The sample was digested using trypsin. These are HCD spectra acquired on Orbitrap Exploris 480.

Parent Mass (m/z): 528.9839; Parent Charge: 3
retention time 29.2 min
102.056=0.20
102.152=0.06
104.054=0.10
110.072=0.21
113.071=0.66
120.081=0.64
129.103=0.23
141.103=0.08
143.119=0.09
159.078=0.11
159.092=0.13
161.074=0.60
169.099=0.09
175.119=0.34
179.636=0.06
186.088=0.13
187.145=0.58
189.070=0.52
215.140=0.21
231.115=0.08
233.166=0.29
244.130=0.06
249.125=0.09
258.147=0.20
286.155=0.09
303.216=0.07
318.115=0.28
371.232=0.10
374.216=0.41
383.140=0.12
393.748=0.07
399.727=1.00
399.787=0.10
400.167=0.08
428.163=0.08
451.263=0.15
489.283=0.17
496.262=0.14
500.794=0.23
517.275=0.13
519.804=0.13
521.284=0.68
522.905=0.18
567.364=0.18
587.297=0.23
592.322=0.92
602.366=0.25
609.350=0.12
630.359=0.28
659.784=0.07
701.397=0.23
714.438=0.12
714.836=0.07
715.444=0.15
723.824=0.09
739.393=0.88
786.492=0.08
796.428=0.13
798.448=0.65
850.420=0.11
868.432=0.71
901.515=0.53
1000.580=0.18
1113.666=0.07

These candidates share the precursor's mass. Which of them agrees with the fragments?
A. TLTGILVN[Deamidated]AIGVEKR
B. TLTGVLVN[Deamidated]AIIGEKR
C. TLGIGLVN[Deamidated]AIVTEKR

Selected: B, TLTGVLVN[Deamidated]AIIGEKR.

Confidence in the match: 99%
Fragment assignments:
102.06	imm. E
175.12	y1
187.15	a2
215.14	b2
303.22	y2
393.75	y7 2+
451.26	y8 2+
489.28	y4
500.79	y9 2+
602.37	y5
715.44	y6
786.49	y7
901.52	y8
1000.58	y9
1113.67	y10